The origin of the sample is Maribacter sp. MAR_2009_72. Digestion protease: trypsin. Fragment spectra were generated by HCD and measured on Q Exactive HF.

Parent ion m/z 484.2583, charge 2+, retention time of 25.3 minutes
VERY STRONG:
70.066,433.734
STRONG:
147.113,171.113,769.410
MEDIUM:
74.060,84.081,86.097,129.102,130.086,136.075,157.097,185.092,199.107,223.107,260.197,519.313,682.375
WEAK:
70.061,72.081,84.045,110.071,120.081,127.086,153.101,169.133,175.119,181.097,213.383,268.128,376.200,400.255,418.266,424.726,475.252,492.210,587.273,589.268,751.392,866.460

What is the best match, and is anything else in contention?
TPSYTGTLK
Match confidence: 99%
Not ruled out: none

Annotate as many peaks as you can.
70.066,immonium P
74.060,a1
84.081,immonium K-17
86.097,immonium L/I
129.102,y1-18
130.086,y1-17
136.075,immonium Y
147.113,y1
157.097,int(PS-28)
171.113,a2
181.097,b2-18
185.092,int(PS)
199.107,b2
260.197,y2
268.128,b3-18
376.200,y7-18(2+)
400.255,y4-18
418.266,y4
424.726,y8-18(2+)
433.734,y8(2+)
475.252,parent-18(2+)
519.313,y5
682.375,y6
751.392,y7-18
769.410,y7
866.460,y8

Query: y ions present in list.
y1, y2, y4, y5, y6, y7 and y8.